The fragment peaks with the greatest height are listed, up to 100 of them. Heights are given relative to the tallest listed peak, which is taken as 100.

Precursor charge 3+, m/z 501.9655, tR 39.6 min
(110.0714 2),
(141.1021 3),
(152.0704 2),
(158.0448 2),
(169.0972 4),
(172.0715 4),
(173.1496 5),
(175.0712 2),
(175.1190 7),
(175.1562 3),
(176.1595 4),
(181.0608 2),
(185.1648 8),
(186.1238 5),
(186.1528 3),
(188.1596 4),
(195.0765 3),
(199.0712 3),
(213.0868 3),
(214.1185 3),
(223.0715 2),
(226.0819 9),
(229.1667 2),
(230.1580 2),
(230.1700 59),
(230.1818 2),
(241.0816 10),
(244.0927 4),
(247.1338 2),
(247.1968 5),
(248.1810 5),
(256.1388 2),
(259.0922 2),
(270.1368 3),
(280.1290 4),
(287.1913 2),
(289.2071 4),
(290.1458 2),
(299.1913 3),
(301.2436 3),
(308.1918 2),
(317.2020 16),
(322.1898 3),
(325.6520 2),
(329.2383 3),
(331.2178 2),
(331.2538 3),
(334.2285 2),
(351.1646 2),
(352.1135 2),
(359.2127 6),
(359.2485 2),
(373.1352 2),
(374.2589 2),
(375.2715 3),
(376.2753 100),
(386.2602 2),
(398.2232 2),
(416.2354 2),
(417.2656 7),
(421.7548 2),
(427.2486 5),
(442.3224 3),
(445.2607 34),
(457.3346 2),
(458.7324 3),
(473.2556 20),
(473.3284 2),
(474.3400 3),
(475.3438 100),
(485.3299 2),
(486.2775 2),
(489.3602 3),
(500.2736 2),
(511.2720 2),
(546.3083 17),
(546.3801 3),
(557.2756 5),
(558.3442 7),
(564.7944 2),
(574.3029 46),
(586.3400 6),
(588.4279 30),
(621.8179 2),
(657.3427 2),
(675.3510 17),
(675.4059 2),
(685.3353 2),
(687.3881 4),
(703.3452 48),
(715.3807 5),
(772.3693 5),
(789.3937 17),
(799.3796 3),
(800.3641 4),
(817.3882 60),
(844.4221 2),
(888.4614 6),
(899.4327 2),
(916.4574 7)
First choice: (tmt)-SQEENVIVK(tmt)
Confidence: 0.99
Could also be: -
PTMs: a TMT 6/10/11-plex tag on the N-terminus and a TMT 6/10/11-plex tag on K9 | Precursor error: +2.4 ppm | Share of listed intensity explained: 74% | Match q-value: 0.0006 | Observed mass: 1502.875 Da
What each peak is: y1 +K(tmt) 376.2753, y2 +V 475.3438, y3 +I 588.4279, b1 +(tmt)-S 317.2020, b2 +Q 445.2607, b3 +E 574.3029, b4 +E 703.3452, b5 +N 817.3882, b6 +V 916.4574, y1-NH3 359.2485, y2-H2O 457.3346, b2-H2O 427.2486, b3-NH3 557.2756, b4-H2O 685.3353, b5-H2O 799.3796, b5-NH3 800.3641, b6-NH3 899.4327, a1 289.2071, a2 417.2656, a3 546.3083, a4 675.3510, a5 789.3937, a6 888.4614, int NV-CO 186.1238, int NV 214.1185, int EN-H2O 226.0819, int EE-H2O 241.0816, int EN 244.0927, int EE 259.0922, int EEN 373.1352, tag ion 230.1700

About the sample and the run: Origin (species): Lathyrus oleraceus subsp. oleraceus. Experimental condition: material: seed protein isolate. Digestion of the proteins employed trypsin. Mass spectrometer: Q Exactive. Fragmentation method: HCD.